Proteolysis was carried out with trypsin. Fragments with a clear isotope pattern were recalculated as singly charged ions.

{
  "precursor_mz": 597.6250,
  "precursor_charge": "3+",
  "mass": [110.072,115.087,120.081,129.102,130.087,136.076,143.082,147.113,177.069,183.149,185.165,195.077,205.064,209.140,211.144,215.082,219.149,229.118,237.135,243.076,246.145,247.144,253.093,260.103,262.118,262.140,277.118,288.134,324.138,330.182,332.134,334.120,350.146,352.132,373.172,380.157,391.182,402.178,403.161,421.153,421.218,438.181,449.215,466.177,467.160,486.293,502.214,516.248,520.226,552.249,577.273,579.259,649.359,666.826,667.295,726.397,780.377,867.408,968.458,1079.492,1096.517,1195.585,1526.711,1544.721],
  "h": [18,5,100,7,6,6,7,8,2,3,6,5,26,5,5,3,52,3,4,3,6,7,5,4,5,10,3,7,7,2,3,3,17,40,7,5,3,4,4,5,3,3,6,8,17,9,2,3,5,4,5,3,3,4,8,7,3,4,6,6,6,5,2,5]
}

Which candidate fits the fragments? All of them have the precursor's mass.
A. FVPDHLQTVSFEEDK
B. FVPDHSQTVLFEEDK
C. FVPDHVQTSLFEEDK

Option C. How many b and y ions does each candidate match? 9 for A, 10 for B and 13 for C.

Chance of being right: 99%
Assignments:
mz,ion
110.072,Imm-H
120.081,Imm-F
129.102,y1-H2O
130.087,y1-NH3
147.113,y1
209.140,int(HV-CO)
219.149,a2
237.135,int(HV)
247.144,b2
253.093,int(DH)
262.140,y2
277.118,int(FE)
350.146,int(PDH)
373.172,y3-H2O
391.182,y3
449.215,int(VPDH)
502.214,y4-H2O
520.226,y4
577.273,int(PDHVQ)
666.826,y11++
667.295,y5
780.377,y6
867.408,y7
968.458,y8
1079.492,y9-NH3
1096.517,y9
1195.585,y10
1526.711,y13-H2O
1544.721,y13